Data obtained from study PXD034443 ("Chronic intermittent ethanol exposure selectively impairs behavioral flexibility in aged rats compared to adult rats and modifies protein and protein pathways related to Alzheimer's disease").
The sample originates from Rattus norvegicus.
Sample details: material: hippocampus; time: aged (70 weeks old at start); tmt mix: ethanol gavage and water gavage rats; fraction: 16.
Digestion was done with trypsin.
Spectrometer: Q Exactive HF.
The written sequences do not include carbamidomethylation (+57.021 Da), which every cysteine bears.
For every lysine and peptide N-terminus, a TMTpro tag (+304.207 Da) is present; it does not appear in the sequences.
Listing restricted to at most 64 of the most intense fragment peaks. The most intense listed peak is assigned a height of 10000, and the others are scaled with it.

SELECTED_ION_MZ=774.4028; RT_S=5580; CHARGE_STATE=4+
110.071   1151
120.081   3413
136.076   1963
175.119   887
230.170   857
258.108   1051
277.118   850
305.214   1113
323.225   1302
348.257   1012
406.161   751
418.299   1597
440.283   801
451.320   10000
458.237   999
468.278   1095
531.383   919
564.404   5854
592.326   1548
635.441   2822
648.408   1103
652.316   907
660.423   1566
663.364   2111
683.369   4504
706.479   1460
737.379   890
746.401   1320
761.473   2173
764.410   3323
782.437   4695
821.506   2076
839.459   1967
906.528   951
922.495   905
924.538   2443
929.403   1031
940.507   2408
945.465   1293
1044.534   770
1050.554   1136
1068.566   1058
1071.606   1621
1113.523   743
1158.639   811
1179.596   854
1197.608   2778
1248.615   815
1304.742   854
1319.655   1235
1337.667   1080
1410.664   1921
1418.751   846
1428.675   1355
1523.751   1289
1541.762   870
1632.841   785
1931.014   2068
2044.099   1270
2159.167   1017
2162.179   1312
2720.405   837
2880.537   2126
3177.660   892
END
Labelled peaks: 451.320 y1 +K | 564.404 y2 +I | 635.441 y3 +A | 706.479 y4 +A | 821.506 y5 +D | 663.364 y9(2+) | 468.278 b1 +Y | 683.369 b3 +SQ | 782.437 b4 +V | 839.459 b5 +G | 940.507 b6 +T | 1068.566 b7 +Q | 1197.608 b8 +E | 1428.675 b10 +CA | 1541.762 b11 +I | 922.495 b6-H2O | 1050.554 b7-H2O | 1179.596 b8-H2O | 1410.664 b10-H2O | 1523.751 b11-H2O | 440.283 a1 | 258.108 int(QE) | 277.118 int(EF) | 406.161 int(EFE) | 120.081 Imm-F | 136.076 Imm-Y | 305.214 intact tag
Hits:
  YSQVGTQECAIVEFEEVDAAIK 99%
Elemental formula: C124[13C]14H218N28[15N]4O45S
Precursor mass error: -0.2 ppm
Bonds covered: 15 of 21
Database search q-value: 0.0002
Species: Rattus norvegicus
Precursor neutral mass: 3093.582 Da
Stretches of unproven order: S2-Q3, C9-A10, V12-E13, F14-V17